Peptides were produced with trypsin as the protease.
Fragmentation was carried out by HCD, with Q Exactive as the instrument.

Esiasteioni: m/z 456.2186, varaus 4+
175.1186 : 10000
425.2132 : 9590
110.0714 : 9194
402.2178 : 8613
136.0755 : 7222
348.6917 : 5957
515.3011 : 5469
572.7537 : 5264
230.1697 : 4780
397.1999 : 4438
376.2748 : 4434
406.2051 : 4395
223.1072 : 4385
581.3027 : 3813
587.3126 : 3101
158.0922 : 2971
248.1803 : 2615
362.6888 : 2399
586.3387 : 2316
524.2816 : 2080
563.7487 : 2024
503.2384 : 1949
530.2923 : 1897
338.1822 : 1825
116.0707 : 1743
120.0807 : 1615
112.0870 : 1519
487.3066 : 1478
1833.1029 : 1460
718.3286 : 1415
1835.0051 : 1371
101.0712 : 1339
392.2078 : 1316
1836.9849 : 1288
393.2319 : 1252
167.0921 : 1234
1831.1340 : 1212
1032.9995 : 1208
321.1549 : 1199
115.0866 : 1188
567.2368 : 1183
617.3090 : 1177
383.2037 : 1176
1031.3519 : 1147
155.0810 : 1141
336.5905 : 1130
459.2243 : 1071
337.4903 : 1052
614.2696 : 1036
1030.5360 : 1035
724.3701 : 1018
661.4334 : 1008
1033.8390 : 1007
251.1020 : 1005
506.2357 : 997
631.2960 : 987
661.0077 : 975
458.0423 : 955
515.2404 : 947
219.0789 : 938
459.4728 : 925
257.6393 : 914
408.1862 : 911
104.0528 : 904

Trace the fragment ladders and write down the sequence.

The precursor ion (m/z 456.2186, charge 4+) has a neutral mass of 1820.845 Da.

Reading from the C-terminal end, the y series starts at water plus a proton (19.018):
y1 175.1186: +156.1008 = R
y2 338.1822: +163.0636 = Y
y3 425.2132: +87.0310 = S
y4 524.2816: +99.0684 = V
y5 581.3027: +57.0211 = G
From the final y ion to the full peptide (MH+): 1240.55 = residues not identified by this step

b fragments, read from the N-terminus, starting with one proton (1.007):
b1 393.2319: +392.2246 = Y with the terminal +229.16
b2 530.2923: +137.0604 = H
b3 587.3126: +57.0203 = G
b4 724.3701: +137.0575 = H

Joining the ladders at b 724.3701 and y 581.3027: 517.19 = residues not identified by this step

The steps fix (+229.16)-YHGH{517.19}GVSYR, where a mass stands for residues that they leave open.

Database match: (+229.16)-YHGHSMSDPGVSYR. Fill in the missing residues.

- SMSDP: calculated 517.184, observed 517.19
Its calculated mass is 1820.847 Da, and the precursor gives 1820.845.

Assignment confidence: very strong, 99%
What each peak is: 175.1186 (y1), 425.2132 (y3), 110.0714 (immonium H), 136.0755 (immonium Y), 572.7537 (b8++), 230.1697 (cleaved tag), 406.2051 (b5++), 223.1072 (int. SY-CO), 581.3027 (y5), 587.3126 (b3), 158.0922 (y1-NH3), 362.6888 (b4++), 524.2816 (y4), 563.7487 (b8-H2O++), 530.2923 (b2), 338.1822 (y2), 112.0870 (immonium R-NH3), 393.2319 (b1), 321.1549 (y2-NH3), 155.0810 (int. PG), 724.3701 (b4), 251.1020 (int. SY), 506.2357 (y9++), 515.2404 (b7++), 219.0789 (int. SM), 408.1862 (y3-NH3), 104.0528 (immonium M)